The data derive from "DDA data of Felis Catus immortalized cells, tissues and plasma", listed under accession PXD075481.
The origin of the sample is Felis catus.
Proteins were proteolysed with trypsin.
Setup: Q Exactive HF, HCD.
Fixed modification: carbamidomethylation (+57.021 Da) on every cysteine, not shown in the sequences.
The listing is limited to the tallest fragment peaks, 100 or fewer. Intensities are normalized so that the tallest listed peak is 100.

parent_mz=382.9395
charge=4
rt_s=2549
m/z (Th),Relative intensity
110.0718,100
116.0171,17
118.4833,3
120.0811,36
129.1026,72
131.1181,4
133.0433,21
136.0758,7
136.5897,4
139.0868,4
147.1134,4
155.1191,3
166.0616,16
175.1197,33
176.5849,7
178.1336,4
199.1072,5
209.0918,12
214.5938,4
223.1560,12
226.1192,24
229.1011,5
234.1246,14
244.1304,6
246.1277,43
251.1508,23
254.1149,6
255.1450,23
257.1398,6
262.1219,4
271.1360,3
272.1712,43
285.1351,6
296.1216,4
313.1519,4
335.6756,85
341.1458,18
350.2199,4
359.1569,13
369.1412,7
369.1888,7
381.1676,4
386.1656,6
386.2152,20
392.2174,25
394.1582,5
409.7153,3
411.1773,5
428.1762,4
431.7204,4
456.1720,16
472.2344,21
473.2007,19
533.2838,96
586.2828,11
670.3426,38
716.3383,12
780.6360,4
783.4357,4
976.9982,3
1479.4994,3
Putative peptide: DKDNLCLHFNPR (firm, 99%)
Modified residues: only the fixed ones
Monoisotopic mass: 1527.7252 Da
Precursor mass error: +2.4 ppm
Explained intensity: 69%
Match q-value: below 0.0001
Order not shown by the fragments: D1-K2
Assigned peaks:
mz,ion
110.0718,H immonium
120.0811,F immonium
133.0433,C(cam) immonium
136.5897,y2++
175.1197,y1+
223.1560,int LH-CO
226.1192,b2-H2O+
244.1304,b2+
251.1508,int LH
255.1450,y2-NH3+
272.1712,y2+
285.1351,b5-NH3++
335.6756,y5++
341.1458,b3-H2O+
359.1569,b3+
369.1888,y3-NH3+
386.2152,y3+
392.2174,y6++
456.1720,b4-NH3+
472.2344,y7++
473.2007,b4+
533.2838,y4+
586.2828,b5+
670.3426,y5+